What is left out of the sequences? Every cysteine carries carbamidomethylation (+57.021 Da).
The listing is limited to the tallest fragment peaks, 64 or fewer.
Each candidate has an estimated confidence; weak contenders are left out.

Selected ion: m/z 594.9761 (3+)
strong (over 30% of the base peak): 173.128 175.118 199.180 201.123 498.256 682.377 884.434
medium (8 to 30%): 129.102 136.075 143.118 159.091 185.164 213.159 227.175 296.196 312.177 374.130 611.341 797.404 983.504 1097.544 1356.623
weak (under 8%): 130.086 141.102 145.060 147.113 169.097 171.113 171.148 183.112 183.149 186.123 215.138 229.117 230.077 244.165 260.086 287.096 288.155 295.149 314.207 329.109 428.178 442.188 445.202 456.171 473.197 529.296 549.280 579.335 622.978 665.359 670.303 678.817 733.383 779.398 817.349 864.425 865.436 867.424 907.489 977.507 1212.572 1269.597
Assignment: LISISGDNVSDAIWHR - 99%
Chemical formula: C78H123N23O25; Error: +0.2 ppm; Explained intensity: 75%
Peak annotations: 175.118 is y1 +R; 312.177 is y2 +H; 498.256 is y3 +W; 611.341 is y4 +I; 682.377 is y5 +A; 797.404 is y6 +D; 884.434 is y7 +S; 983.504 is y8 +V; 1097.544 is y9 +N; 549.280 is y9^2; 1212.572 is y10 +D; 1269.597 is y11 +G; 1356.623 is y12 +S; 678.817 is y12^2; 227.175 is b2 +LI; 314.207 is b3 +S; 295.149 is y2-17; 779.398 is y6-18; 670.303 is y12-17^2; 296.196 is b3-18; 199.180 is a2; 145.060 is internal SG; 173.128 is internal IS-28; 183.112 is internal IS-18; 201.123 is internal IS; 230.077 is internal DN; 260.086 is internal SGD; 287.096 is internal GDN; 288.155 is internal SIS; 374.130 is internal SGDN; 159.091 is imm W

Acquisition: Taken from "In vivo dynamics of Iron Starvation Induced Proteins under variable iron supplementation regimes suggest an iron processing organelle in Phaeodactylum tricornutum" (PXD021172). Sample species: Phaeodactylum tricornutum. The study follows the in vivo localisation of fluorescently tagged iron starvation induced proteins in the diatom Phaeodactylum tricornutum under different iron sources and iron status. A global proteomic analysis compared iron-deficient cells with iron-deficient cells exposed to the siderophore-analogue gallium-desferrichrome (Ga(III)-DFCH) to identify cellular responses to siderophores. Sample details: material: cells. The proteins had been digested by trypsin. The instrument used was Q Exactive Plus.